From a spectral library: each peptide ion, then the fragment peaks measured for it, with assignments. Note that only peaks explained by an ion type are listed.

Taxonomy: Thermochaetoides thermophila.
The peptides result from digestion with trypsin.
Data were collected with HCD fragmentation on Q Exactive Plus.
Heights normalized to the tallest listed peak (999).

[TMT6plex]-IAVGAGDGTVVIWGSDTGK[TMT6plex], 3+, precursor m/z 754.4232
<peaks>
* m/z: 159.091 | rel: 240 | ann: imm W
* m/z: 199.144 | rel: 14 | ann: int VV
* m/z: 230.076 | rel: 16 | ann: int GDG
* m/z: 230.170 | rel: 153 | ann: intact tag
* m/z: 244.092 | rel: 14 | ann: int AGD
* m/z: 244.107 | rel: 29 | ann: int WG
* m/z: 272.174 | rel: 27 | ann: int IW-CO
* m/z: 300.169 | rel: 38 | ann: int IW
* m/z: 301.114 | rel: 25 | ann: int GAGD
* m/z: 315.259 | rel: 17 | ann: a1
* m/z: 343.253 | rel: 41 | ann: b1
* m/z: 376.274 | rel: 165 | ann: y1
* m/z: 414.290 | rel: 80 | ann: b2
* m/z: 433.296 | rel: 281 | ann: y2
* m/z: 446.164 | rel: 35 | ann: int WGSD
* m/z: 490.253 | rel: 41 | ann: y7(2+)
* m/z: 513.359 | rel: 146 | ann: b3
* m/z: 516.333 | rel: 20 | ann: y3-H2O
* m/z: 534.343 | rel: 389 | ann: y3
* m/z: 570.380 | rel: 113 | ann: b4
* m/z: 631.360 | rel: 17 | ann: y4-H2O
* m/z: 641.417 | rel: 181 | ann: b5
* m/z: 649.370 | rel: 175 | ann: y4
* m/z: 698.439 | rel: 80 | ann: b6
* m/z: 718.390 | rel: 29 | ann: y5-H2O
* m/z: 736.403 | rel: 288 | ann: y5
* m/z: 775.414 | rel: 117 | ann: y6-H2O
* m/z: 793.424 | rel: 999 | ann: y6
* m/z: 813.465 | rel: 201 | ann: b7
* m/z: 870.487 | rel: 119 | ann: b8
* m/z: 943.533 | rel: 19 | ann: a9
* m/z: 953.523 | rel: 507 | ann: b9-H2O
* m/z: 961.490 | rel: 71 | ann: y7-H2O
* m/z: 971.534 | rel: 437 | ann: b9
* m/z: 979.502 | rel: 602 | ann: y7
* m/z: 1042.606 | rel: 35 | ann: a10
* m/z: 1052.592 | rel: 78 | ann: b10-H2O
* m/z: 1070.602 | rel: 401 | ann: b10
* m/z: 1074.573 | rel: 21 | ann: y8-H2O
* m/z: 1092.587 | rel: 199 | ann: y8
* m/z: 1169.670 | rel: 373 | ann: b11
* m/z: 1173.640 | rel: 15 | ann: y9-H2O
* m/z: 1191.650 | rel: 78 | ann: y9
* m/z: 1282.755 | rel: 174 | ann: b12
</peaks>
P(correct): 0.99

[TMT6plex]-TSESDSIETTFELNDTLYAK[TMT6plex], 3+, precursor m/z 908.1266
<peaks>
* m/z: 120.080 | rel: 219 | ann: imm F
* m/z: 136.075 | rel: 57 | ann: imm Y
* m/z: 230.169 | rel: 317 | ann: intact tag
* m/z: 249.122 | rel: 77 | ann: int TF
* m/z: 277.117 | rel: 142 | ann: int FE
* m/z: 343.159 | rel: 49 | ann: int LND
* m/z: 376.274 | rel: 610 | ann: y1
* m/z: 378.165 | rel: 59 | ann: int TFE
* m/z: 447.311 | rel: 862 | ann: y2
* m/z: 479.213 | rel: 51 | ann: int ETTF
* m/z: 547.291 | rel: 81 | ann: b3
* m/z: 610.375 | rel: 999 | ann: y3
* m/z: 634.325 | rel: 46 | ann: b4
* m/z: 723.458 | rel: 343 | ann: y4
* m/z: 749.350 | rel: 280 | ann: b5
* m/z: 818.372 | rel: 192 | ann: b6-H2O
* m/z: 824.506 | rel: 312 | ann: y5
* m/z: 836.382 | rel: 552 | ann: b6
* m/z: 902.445 | rel: 95 | ann: precursor-NH3(3+)
* m/z: 931.455 | rel: 84 | ann: b7-H2O
* m/z: 939.531 | rel: 226 | ann: y6
* m/z: 949.465 | rel: 501 | ann: b7
* m/z: 1035.563 | rel: 46 | ann: y7-H2O
* m/z: 1036.553 | rel: 93 | ann: y7-NH3
* m/z: 1050.517 | rel: 55 | ann: a8
* m/z: 1053.575 | rel: 369 | ann: y7
* m/z: 1078.507 | rel: 541 | ann: b8
* m/z: 1149.636 | rel: 40 | ann: y8-NH3
* m/z: 1161.542 | rel: 103 | ann: b9-H2O
* m/z: 1166.659 | rel: 170 | ann: y8
* m/z: 1179.554 | rel: 214 | ann: b9
* m/z: 1262.589 | rel: 212 | ann: b10-H2O
* m/z: 1278.676 | rel: 46 | ann: y9-NH3
* m/z: 1280.598 | rel: 146 | ann: b10
* m/z: 1295.699 | rel: 116 | ann: y9
* m/z: 1409.662 | rel: 42 | ann: b11-H2O
* m/z: 1427.670 | rel: 51 | ann: b11
* m/z: 1442.760 | rel: 43 | ann: y10
* m/z: 1556.714 | rel: 117 | ann: b12
</peaks>
P(correct): 0.99

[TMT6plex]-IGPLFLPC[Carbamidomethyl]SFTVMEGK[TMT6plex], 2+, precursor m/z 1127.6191
<peaks>
* m/z: 120.080 | rel: 61 | ann: imm F
* m/z: 230.170 | rel: 634 | ann: intact tag
* m/z: 315.258 | rel: 171 | ann: a1
* m/z: 343.253 | rel: 345 | ann: b1
* m/z: 376.274 | rel: 225 | ann: y1
* m/z: 400.273 | rel: 290 | ann: b2
* m/z: 433.296 | rel: 297 | ann: y2
* m/z: 562.338 | rel: 155 | ann: y3
* m/z: 582.415 | rel: 182 | ann: a4
* m/z: 610.413 | rel: 237 | ann: b4
* m/z: 692.843 | rel: 56 | ann: y10(2+)
* m/z: 693.384 | rel: 201 | ann: y4
* m/z: 729.483 | rel: 235 | ann: a5
* m/z: 757.478 | rel: 632 | ann: b5
* m/z: 792.448 | rel: 73 | ann: y5
* m/z: 842.567 | rel: 150 | ann: a6
* m/z: 870.565 | rel: 798 | ann: b6
* m/z: 893.492 | rel: 131 | ann: y6
* m/z: 956.503 | rel: 62 | ann: y15(2+)
* m/z: 1040.564 | rel: 55 | ann: y7
* m/z: 1118.615 | rel: 74 | ann: precursor-H2O(2+)
* m/z: 1119.113 | rel: 153 | ann: precursor-NH3(2+)
* m/z: 1366.656 | rel: 48 | ann: y10-H2O
* m/z: 1384.677 | rel: 999 | ann: y10
* m/z: 1462.788 | rel: 68 | ann: b11
* m/z: 1497.764 | rel: 142 | ann: y11
* m/z: 1498.769 | rel: 144 | ann: y11 isotope
* m/z: 1644.819 | rel: 63 | ann: y12
</peaks>
P(correct): 0.99